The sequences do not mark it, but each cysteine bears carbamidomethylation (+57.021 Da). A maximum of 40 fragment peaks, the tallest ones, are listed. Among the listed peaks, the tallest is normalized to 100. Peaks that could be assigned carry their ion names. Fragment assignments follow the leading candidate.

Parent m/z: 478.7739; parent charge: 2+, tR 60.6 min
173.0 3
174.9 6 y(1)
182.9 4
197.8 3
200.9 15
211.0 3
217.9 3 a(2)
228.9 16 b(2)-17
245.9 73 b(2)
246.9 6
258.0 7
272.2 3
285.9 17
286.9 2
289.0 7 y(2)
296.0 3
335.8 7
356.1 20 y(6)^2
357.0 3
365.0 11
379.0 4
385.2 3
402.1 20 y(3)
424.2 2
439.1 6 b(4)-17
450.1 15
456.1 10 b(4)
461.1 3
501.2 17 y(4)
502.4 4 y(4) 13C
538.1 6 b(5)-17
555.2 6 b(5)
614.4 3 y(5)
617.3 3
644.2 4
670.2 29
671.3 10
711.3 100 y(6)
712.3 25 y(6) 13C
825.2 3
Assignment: MNPIVINR
Estimated confidence: confident
Lower-ranked matches: none close
Modified residues: none
Molecular formula: C41H73N13O11S
Theoretical neutral mass: 955.5273 Da
Mass error: +6.2 ppm
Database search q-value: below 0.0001
Observed mass: 955.533 Da
Order taken from the database: M1-N2

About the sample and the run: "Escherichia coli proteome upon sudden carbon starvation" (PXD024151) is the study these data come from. The sample is from Escherichia coli. Sample details: material: cells. Proteins were proteolysed with trypsin. These are CID spectra acquired on LTQ Orbitrap Elite. Fragment masses are of low resolution, good to about 0.5 m/z.